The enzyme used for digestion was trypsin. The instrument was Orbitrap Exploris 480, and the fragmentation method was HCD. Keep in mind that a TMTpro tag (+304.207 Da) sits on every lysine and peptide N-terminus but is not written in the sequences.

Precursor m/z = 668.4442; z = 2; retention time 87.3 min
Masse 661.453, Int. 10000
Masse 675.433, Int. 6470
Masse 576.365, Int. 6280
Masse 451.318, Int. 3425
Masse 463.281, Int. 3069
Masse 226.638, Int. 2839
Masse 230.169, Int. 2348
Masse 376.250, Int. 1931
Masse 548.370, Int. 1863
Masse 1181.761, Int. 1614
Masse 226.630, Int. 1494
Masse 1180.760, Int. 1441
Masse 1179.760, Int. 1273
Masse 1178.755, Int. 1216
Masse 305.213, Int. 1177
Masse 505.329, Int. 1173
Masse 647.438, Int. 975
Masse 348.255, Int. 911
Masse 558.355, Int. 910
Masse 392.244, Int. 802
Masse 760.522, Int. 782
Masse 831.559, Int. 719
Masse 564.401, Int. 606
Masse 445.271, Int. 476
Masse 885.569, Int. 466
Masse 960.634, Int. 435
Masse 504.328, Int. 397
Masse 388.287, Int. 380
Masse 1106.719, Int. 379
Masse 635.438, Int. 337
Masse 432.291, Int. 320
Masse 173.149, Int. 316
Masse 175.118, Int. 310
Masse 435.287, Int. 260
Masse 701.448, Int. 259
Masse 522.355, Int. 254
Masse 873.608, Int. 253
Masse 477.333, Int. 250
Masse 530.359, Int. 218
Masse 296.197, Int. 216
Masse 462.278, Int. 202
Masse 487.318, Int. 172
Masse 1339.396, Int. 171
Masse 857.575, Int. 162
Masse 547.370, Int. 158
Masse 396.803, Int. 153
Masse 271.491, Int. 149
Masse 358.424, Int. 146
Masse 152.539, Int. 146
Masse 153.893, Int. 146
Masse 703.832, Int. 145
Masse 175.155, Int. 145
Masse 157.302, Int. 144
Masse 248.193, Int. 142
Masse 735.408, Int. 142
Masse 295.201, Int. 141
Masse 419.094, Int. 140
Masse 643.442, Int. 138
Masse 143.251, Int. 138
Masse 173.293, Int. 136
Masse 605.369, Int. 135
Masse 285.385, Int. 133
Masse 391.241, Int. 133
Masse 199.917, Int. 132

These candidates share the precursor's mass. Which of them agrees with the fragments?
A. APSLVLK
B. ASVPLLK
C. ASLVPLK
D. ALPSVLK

It is C, ASLVPLK. How many b and y ions does each candidate match? 6 for A, 7 for B, 11 for C and 5 for D.

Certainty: 0.99
Ions assigned: 451.318 = y1 | 564.401 = y2 | 661.453 = y3 | 760.522 = y4 | 873.608 = y5 | 960.634 = y6 | 376.250 = b1 | 463.281 = b2 | 576.365 = b3 | 675.433 = b4 | 885.569 = b6 | 547.370 = y2-NH3 | 643.442 = y3-H2O | 445.271 = b2-H2O | 558.355 = b3-H2O | 348.255 = a1 | 435.287 = a2 | 548.370 = a3 | 647.438 = a4 | 857.575 = a6 | 305.213 = cleaved tag